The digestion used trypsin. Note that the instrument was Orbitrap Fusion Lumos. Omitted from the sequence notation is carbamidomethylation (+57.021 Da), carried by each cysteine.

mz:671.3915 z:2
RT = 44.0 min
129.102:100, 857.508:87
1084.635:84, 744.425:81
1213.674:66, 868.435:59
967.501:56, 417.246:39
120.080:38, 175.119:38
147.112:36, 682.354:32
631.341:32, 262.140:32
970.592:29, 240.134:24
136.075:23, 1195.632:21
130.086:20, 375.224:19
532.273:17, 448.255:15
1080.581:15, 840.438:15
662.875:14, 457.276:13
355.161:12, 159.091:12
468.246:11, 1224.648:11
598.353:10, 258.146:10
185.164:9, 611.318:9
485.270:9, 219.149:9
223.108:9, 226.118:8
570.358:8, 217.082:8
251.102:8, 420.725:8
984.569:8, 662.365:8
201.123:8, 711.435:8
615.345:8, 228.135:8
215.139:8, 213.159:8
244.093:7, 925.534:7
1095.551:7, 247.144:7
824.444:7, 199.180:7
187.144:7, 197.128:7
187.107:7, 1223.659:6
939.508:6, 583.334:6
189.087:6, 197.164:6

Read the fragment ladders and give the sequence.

Precursor m/z 671.3915, charge 2+, neutral mass 1340.768 Da.

Start at 19.018 (water plus a proton) and follow the y series from the C-terminus:
y1 175.119: +156.101 = R
y3 417.246: +242.127 = possibly E + L/I, or K + N
y4 532.273: +115.027 = D
y5 631.341: +99.068 = V
y6 744.425: +113.084 = L/I
y7 857.508: +113.083 = L/I
y8 970.592: +113.084 = L/I
y9 1084.635: +114.043 = N
y10 1213.674: +129.039 = E
Subtract the last y ion from the whole peptide (MH+): 128.10 = K

Stepping through the b ions from the N-terminus, beginning from a proton (1.007):
b2 258.146: +257.139 = possibly E + K, or R + T
b4 485.270: +227.124 = possibly A + R, or L/I + N, or Q + V
b5 598.353: +113.083 = L/I
b6 711.435: +113.082 = L/I
b8 925.534: +214.099 = possibly D + V
Delta (MH+ - H2O - last b): 398.23 = a gap of unknown composition

These steps get as far as KENLLLVD(242.127 Da)R, leaving the gaps open. I and L are not distinguished.

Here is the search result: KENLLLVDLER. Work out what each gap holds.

LE weighs 242.127, for the gap of 242.127.
Calculated mass 1340.766 Da; observed 1340.768 Da.

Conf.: high
Peak annotations:
y1: 175.119
internal LV-CO: 185.164
internal LV: 213.159
internal NL: 228.135
b2-H2O: 240.134
internal EN: 244.093
b2: 258.146
b3-NH3: 355.161
y3: 417.246
a4: 457.276
b4-NH3: 468.246
b4: 485.270
y4: 532.273
a5: 570.358
b5: 598.353
y5: 631.341
p-NH3^2: 662.875
b6: 711.435
y6: 744.425
y7: 857.508
b8: 925.534
y8: 970.592
y9: 1084.635
y10: 1213.674